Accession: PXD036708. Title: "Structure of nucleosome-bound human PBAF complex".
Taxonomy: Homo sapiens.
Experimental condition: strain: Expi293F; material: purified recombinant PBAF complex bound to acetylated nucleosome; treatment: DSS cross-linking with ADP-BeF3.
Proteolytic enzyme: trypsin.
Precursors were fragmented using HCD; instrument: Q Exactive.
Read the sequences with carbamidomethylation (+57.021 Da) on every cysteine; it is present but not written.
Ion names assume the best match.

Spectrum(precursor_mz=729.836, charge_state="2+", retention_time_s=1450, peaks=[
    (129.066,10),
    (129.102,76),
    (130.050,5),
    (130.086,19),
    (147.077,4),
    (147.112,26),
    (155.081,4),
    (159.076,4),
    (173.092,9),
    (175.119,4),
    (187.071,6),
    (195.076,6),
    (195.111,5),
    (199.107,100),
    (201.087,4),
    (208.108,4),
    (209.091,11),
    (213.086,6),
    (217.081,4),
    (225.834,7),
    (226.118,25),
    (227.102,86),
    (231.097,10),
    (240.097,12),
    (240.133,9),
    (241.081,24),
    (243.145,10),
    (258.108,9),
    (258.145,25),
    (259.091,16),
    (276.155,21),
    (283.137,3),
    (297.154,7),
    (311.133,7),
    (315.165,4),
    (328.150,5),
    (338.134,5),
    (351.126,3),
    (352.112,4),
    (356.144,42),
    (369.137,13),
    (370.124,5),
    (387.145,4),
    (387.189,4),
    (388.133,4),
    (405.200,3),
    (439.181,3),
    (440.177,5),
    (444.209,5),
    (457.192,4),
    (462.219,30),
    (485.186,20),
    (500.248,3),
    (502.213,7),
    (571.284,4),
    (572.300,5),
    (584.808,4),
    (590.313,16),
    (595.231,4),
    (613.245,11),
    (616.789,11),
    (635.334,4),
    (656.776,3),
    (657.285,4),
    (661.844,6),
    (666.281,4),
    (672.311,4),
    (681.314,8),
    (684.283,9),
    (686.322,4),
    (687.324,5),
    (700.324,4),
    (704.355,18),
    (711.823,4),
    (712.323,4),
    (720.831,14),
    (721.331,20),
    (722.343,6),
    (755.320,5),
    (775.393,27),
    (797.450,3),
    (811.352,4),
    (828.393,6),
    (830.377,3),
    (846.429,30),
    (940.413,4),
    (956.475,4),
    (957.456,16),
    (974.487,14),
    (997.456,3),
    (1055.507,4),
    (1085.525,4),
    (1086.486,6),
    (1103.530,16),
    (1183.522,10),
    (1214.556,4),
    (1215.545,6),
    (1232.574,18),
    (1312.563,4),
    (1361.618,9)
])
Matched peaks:
147.112 y1
276.155 y2
405.200 y3
462.219 y4
590.313 y5
704.355 y6
775.393 y7
846.429 y8
974.487 y9
1103.530 y10
1232.574 y11
616.789 y11²⁺
1361.618 y12
681.314 y12²⁺
227.102 b2
356.144 b3
485.186 b4
613.245 b5
684.283 b6
755.320 b7
997.456 b9
1183.522 b11
1312.563 b12
129.102 y1-H2O
130.086 y1-NH3
258.145 y2-H2O
387.189 y3-H2O
444.209 y4-H2O
572.300 y5-H2O
687.324 y6-NH3
956.475 y9-H2O
957.456 y9-NH3
1085.525 y10-H2O
1214.556 y11-H2O
1215.545 y11-NH3
672.311 y12-H2O²⁺
209.091 b2-H2O
338.134 b3-H2O
595.231 b5-H2O
199.107 a2
328.150 a3
457.192 a4
720.831 precursor-H2O²⁺
721.331 precursor-NH3²⁺
159.076 internal GE-CO
187.071 internal GE
231.097 internal EE-CO
240.097 internal EQ-H2O
241.081 internal EE-H2O
243.145 internal NK
258.108 internal EQ
259.091 internal EE
297.154 internal KGE-H2O
315.165 internal KGE
370.124 internal EEE-H2O
388.133 internal EEE
Candidate peptides:
1) PEEEQAANKGEEK [confident, 99%]
Intensity explained: 79%
Bonds covered: 12 of 12
Source protein: SWI/SNF-related matrix-associated actin-dependent regulator of chromatin subfamily E member 1 (SMARCE1, Q969G3)
Protein positions: 320-332
Observed mass: 1457.657 Da
Termini: one end was not made by the enzyme
Stretches of unproven order: none